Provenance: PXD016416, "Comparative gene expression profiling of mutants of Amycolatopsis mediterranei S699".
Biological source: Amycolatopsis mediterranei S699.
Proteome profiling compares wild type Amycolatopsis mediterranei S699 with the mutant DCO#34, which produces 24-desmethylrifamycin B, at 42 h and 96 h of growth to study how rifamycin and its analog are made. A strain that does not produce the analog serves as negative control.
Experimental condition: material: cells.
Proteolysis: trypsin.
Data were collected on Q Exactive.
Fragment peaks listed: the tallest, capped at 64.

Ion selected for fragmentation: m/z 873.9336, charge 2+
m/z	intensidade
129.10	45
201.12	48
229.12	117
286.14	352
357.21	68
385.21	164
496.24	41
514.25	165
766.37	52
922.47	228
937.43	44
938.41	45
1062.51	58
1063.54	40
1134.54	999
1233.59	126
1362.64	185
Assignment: DLGVEVPDGVVEAYER - 90%
Mods: none
Intensity explained: 92%
Bond coverage: 7 of 15
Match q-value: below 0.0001
Protein: Adenylosuccinate lyase (RAM_46505, A0A9R0P7W0)
Observed mass: 1745.853 Da
Residues whose order the peaks leave open: D1-L2, P7-D8, G9-V10, V11-R16
Interpreted peaks: a(2) = 201.12, b(2) = 229.12, b(3) = 286.14, a(4) = 357.21, b(4) = 385.21, b(5)-18 = 496.24, b(5) = 514.25, y(6) = 766.37, y(8) = 922.47, y(10) = 1134.54, y(11) = 1233.59, y(12) = 1362.64